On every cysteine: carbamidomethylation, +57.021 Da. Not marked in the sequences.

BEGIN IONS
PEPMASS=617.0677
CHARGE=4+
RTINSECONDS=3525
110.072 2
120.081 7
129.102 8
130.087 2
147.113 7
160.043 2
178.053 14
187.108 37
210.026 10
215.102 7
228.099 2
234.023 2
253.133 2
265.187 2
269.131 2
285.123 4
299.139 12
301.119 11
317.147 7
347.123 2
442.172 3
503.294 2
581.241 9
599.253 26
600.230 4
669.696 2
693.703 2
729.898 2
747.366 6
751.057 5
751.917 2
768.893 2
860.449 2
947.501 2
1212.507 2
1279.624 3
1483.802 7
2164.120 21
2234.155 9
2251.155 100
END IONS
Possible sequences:
* DVSSALDKLKEFGNTLEDKARE, probability 90%
Calculated monoisotopic mass: 2464.2445 Da | Mass error: -1.2 ppm | Matched intensity: 57% | Cleavages seen: 7 of 21 | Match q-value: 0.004 | Source protein: Apolipoprotein C-I (APOC1, P02654) | Species: Homo sapiens | Precursor neutral mass: 2464.242 Da | Order not fixed by the main ion series: D1-V2, S4-L9, K10-E11, F12-T15, E17-D18, K19-E22
Fragment matches:
imm F: 120.081
a2: 187.108
b2: 215.102
y4: 503.294
y6: 747.366
y20+++: 751.057
y13++: 768.893
y7: 860.449
y11: 1279.624
y19: 2164.120
y20-NH3: 2234.155
y20: 2251.155

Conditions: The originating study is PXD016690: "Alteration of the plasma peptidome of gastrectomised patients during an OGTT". Sample: Homo sapiens. Plasma (50 µL) precipitated with 80% acetonitrile (with bovine insulin internal standard), supernatant dried under nitrogen, Oasis HLB PRiME SPE cleanup, reconstituted in 0.1% formic acid; LC-MS on Q Exactive Plus. Sample details: material: blood plasma; extract: acetonitrile precipitation and HLB solid-phase extraction (peptides). Digestion enzyme: none used.